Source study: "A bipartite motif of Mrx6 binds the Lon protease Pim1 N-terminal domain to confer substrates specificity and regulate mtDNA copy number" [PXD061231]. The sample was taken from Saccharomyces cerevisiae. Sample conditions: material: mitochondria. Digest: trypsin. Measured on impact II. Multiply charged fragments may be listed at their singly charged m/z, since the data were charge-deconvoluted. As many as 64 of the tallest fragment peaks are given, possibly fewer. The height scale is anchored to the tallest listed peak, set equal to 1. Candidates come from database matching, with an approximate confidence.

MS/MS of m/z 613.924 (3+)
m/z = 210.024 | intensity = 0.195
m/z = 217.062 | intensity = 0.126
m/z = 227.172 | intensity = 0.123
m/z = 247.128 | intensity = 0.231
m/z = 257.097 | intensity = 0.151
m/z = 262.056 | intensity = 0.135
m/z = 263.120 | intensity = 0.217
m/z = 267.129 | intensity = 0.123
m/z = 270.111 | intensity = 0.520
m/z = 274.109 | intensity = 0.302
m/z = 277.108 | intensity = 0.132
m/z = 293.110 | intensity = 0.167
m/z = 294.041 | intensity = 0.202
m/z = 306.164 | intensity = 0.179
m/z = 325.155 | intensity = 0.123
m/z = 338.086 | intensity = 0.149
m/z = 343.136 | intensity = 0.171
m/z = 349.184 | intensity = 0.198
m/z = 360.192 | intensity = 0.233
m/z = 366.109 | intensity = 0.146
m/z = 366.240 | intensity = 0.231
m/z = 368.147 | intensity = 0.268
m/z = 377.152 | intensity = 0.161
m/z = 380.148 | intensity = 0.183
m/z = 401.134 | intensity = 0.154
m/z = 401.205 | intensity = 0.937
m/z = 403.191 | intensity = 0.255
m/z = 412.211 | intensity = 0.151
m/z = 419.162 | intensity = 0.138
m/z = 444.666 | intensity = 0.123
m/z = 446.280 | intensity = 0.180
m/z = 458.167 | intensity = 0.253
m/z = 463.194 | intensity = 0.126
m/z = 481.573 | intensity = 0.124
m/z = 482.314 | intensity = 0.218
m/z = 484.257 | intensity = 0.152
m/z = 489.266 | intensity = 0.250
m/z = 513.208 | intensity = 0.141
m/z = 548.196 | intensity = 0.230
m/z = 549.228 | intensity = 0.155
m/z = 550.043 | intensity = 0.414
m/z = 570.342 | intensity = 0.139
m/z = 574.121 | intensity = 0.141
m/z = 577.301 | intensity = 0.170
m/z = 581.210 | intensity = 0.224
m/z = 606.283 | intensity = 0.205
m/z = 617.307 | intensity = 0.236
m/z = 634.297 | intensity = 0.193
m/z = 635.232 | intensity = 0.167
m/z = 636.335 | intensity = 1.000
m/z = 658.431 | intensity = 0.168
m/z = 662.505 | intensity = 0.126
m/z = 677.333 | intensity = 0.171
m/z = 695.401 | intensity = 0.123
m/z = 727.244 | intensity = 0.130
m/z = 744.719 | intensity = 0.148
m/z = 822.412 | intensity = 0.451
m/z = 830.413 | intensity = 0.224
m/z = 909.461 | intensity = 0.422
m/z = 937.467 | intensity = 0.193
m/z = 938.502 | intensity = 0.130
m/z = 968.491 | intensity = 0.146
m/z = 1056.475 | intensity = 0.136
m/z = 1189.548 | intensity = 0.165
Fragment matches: 489.266 (y4); 636.335 (y5 +F); 822.412 (y6 +W); 909.461 (y7 +S); 1056.475 (y8 +M[Oxidation]); 274.109 (b3 +ADS); 403.191 (y6-NH3(2+)); 419.162 (b4-H2O); 548.196 (b5-H2O); 635.232 (b6-H2O); 380.148 (internal SYE)
Top candidate: ADSYESMM[Oxidation]SWFDNLK
Chance of being right: 0.85
Lower-ranked matches: ADSYESM[Oxidation]MSWFDNLK (0.05)
Same sequence; the site is what is uncertain.
PTMs: oxidation on M8
Molecular formula: C80H114N18O28S2
Monoisotopic mass: 1838.7491 Da
Intensity explained: 25%
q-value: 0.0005
Protein match: Phosphatidylinositol 4,5-bisphosphate-binding protein SLM1 (SLM1, P40485)
Protein positions: 563-577
Organism: Saccharomyces cerevisiae